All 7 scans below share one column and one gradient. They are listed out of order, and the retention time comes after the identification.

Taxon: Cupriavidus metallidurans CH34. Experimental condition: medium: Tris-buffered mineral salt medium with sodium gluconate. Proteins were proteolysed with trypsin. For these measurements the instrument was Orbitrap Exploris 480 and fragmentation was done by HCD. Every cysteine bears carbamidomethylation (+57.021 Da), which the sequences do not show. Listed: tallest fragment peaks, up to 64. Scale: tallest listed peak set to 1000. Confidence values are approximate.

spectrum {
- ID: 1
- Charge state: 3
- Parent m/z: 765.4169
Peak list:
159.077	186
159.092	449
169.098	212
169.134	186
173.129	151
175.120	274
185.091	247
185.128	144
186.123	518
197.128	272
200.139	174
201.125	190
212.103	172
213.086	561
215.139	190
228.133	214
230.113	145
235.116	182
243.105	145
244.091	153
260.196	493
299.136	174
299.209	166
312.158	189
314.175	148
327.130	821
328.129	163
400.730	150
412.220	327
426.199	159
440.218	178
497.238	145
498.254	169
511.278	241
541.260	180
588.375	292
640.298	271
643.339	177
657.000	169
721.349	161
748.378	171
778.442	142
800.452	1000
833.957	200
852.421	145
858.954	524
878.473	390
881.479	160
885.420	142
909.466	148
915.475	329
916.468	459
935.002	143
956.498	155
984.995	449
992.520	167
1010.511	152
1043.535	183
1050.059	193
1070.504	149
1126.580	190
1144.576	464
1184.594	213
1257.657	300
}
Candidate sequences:
- VPDNLAELGKLTQDPDTNIIK (confidence 90%)
Fragment assignments: 260.196 y2, 588.375 y5, 800.452 y7, 400.730 y7 2+, 915.475 y8, 1043.535 y9, 1144.576 y10, 1257.657 y11, 778.442 y14 2+, 878.473 y16 2+, 935.002 y17 2+, 197.128 b2, 312.158 b3, 426.199 b4, 909.466 b9, 1126.580 y10-H2O, 833.957 y15-H2O 2+, 721.349 b7-H2O, 169.134 a2, 299.209 internal LGK, 327.130 internal PDN, 541.260 internal PDTNI
Eluted at 108.4 min

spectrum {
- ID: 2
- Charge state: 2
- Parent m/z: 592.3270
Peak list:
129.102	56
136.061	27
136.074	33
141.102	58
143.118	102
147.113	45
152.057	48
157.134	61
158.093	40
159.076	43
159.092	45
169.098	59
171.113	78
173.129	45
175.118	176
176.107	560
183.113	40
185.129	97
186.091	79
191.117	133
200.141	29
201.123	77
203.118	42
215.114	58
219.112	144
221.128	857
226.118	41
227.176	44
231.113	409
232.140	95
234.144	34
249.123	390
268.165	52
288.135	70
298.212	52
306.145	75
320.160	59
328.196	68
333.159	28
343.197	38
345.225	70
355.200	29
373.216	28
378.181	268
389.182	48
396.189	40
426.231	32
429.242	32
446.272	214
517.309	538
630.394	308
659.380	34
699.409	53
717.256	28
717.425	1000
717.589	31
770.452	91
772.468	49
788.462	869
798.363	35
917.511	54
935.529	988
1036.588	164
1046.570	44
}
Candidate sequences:
- FTFASLATLGR (confidence 99%)
Fragment assignments: 175.118 y1, 232.140 y2, 345.225 y3, 446.272 y4, 517.309 y5, 630.394 y6, 717.425 y7, 788.462 y8, 935.529 y9, 1036.588 y10, 249.123 b2, 396.189 b3, 158.093 y1-NH3, 215.114 y2-NH3, 328.196 y3-NH3, 429.242 y4-NH3, 699.409 y7-H2O, 770.452 y8-H2O, 917.511 y9-H2O, 231.113 b2-H2O, 378.181 b3-H2O, 221.128 a2, 143.118 internal LG-CO, 157.134 internal LA-CO, 159.076 internal AS, 171.113 internal LG, 173.129 internal SL-CO, 183.113 internal SL-H2O, 185.129 internal LA, 191.117 internal FA-CO, 201.123 internal SL, 219.112 internal FA, 288.135 internal FAS-H2O, 306.145 internal FAS, 320.160 internal TFA, 343.197 internal ASLA
Eluted at 116.5 min

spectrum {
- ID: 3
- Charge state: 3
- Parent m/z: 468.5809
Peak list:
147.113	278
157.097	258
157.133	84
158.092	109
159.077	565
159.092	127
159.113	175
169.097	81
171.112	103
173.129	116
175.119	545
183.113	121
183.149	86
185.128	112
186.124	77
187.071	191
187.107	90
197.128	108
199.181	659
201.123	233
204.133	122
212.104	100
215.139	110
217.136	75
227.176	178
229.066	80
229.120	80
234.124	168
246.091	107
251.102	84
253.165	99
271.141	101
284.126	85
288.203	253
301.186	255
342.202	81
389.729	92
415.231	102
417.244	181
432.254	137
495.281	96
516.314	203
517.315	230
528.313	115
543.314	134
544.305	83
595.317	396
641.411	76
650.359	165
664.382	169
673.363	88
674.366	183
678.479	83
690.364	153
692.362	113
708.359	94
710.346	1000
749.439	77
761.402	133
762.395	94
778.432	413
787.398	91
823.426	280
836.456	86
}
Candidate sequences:
- DALDPNHILNPGK (confidence 99%)
Fragment assignments: 147.113 y1, 204.133 y2, 301.186 y3, 415.231 y4, 528.313 y5, 389.729 y7 2+, 495.281 y9 2+, 187.071 b2, 186.124 y2-H2O, 187.107 y2-NH3, 159.077 a2
Probably co-isolated: LLDYLSGR/2 at m/z 468.76, with 175.119 y1, 227.176 b2, 342.202 b3, 432.254 y4, 595.317 y5, 710.346 y6, 823.426 y7
Eluted at 68.6 min

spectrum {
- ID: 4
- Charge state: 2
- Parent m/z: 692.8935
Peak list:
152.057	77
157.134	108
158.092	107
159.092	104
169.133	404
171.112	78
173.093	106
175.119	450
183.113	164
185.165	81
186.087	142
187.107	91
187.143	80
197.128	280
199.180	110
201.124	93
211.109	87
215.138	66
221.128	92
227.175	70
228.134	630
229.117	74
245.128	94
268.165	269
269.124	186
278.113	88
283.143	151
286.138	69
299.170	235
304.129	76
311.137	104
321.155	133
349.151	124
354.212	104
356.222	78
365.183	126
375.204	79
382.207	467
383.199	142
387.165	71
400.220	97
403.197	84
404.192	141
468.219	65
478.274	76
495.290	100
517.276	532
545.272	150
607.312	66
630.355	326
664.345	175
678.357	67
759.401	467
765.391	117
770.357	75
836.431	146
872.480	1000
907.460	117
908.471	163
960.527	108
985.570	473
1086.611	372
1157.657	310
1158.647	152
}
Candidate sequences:
- LNATILEILNDR (confidence 99%)
Fragment assignments: 175.119 y1, 404.192 y3, 517.276 y4, 630.355 y5, 759.401 y6, 872.480 y7, 985.570 y8, 1086.611 y9, 1157.657 y10, 228.134 b2, 299.170 b3, 400.220 b4, 158.092 y1-NH3, 387.165 y3-NH3, 211.109 b2-NH3, 382.207 b4-H2O, 383.199 b4-NH3, 495.290 b5-H2O, 173.093 internal AT, 186.087 internal NA, 187.143 internal TI-CO, 197.128 internal TI-H2O, 199.180 internal IL-CO, 215.138 internal TI, 227.175 internal IL
Eluted at 125.6 min

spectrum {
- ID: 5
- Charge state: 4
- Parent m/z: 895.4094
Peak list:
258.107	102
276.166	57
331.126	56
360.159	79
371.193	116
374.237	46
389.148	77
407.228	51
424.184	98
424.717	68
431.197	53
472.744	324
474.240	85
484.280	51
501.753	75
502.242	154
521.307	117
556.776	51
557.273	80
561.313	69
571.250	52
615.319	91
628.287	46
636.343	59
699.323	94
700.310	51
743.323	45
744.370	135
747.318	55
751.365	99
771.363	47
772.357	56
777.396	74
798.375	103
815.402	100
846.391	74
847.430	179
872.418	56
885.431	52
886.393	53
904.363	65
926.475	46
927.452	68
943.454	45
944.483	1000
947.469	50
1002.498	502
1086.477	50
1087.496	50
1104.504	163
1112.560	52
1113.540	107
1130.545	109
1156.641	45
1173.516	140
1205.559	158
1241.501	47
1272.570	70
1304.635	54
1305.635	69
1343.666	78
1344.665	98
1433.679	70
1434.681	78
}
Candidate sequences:
- LMDAALEAGADDVVTNDDESIEVTCPPNDFGAVK (confidence 99%)
Fragment assignments: 374.237 y4, 521.307 y5, 636.343 y6, 847.430 y8, 944.483 y9, 472.744 y9 2+, 1104.504 y10, 1205.559 y11, 1304.635 y12, 1433.679 y13, 360.159 b3, 431.197 b4, 502.242 b5, 615.319 b6, 744.370 b7, 815.402 b8, 872.418 b9, 943.454 b10, 1173.516 b12, 1272.570 b13, 926.475 y9-H2O, 927.452 y9-NH3, 1087.496 y10-NH3, 474.240 a5, 258.107 internal DAA, 331.126 internal TND, 371.193 internal DAAL, 389.148 internal MDAA, 424.184 internal PPND, 571.250 internal PPNDF, 1305.635 y12 M+1, 1434.681 y13 M+1
Eluted at 120.2 min

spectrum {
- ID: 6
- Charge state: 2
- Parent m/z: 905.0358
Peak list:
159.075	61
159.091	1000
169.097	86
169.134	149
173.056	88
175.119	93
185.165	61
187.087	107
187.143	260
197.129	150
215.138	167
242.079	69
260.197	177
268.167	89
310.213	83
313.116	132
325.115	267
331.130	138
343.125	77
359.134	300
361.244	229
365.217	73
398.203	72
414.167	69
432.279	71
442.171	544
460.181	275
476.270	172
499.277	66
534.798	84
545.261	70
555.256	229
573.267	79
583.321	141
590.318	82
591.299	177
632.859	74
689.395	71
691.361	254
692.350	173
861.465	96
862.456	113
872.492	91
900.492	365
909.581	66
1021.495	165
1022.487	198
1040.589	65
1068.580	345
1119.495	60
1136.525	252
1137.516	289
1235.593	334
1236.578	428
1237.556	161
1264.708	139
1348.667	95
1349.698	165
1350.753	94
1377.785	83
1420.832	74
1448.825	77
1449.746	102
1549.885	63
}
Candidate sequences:
- STFRPTPIPAPVLATIK (confidence 99%)
Fragment assignments: 260.197 y2, 361.244 y3, 432.279 y4, 909.581 y9, 900.492 b8, 499.277 b9 2+, 1068.580 b10, 534.798 b10 2+, 583.321 b11 2+, 1264.708 b12, 632.859 b12 2+, 1377.785 b13, 689.395 b13 2+, 1448.825 b14, 1549.885 b15, 1040.589 a10, 1420.832 a14
Probably co-isolated: DGWTIVDCGITNDTIK/2 at m/z 904.43, with 173.056 b2, 359.134 b3, 460.181 b4, 476.270 y4, 573.267 b5, 590.318 y5, 691.361 y6, 861.465 y8, 1021.495 y9, 1136.525 y10, 1235.593 y11
Eluted at 105.3 min

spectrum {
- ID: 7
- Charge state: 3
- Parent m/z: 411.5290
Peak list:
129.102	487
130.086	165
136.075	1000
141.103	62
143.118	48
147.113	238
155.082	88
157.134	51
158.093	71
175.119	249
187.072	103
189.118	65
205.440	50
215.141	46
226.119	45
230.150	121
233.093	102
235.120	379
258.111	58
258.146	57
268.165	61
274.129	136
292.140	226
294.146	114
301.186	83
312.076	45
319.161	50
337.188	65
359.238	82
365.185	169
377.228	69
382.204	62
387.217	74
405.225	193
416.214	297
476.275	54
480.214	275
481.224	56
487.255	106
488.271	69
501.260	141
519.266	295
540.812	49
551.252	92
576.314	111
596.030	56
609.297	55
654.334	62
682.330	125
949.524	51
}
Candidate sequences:
- HPGINYADAM[Oxidation]K (confidence 99%)
Fragment assignments: 147.113 y1, 294.146 y2, 365.185 y3, 480.214 y4, 551.252 y5, 235.120 b2, 292.140 b3, 405.225 b4, 519.266 b5, 682.330 b6, 129.102 y1-H2O, 130.086 y1-NH3, 230.150 y2-CH4SO, 301.186 y3-CH4SO, 416.214 y4-CH4SO, 487.255 y5-CH4SO, 274.129 b3-H2O, 387.217 b4-H2O, 501.260 b5-H2O, 377.228 a4, 654.334 a6, 155.082 internal PG, 187.072 internal AD, 258.111 internal ADA, 268.165 internal PGI, 136.075 imm Y
Eluted at 27.5 min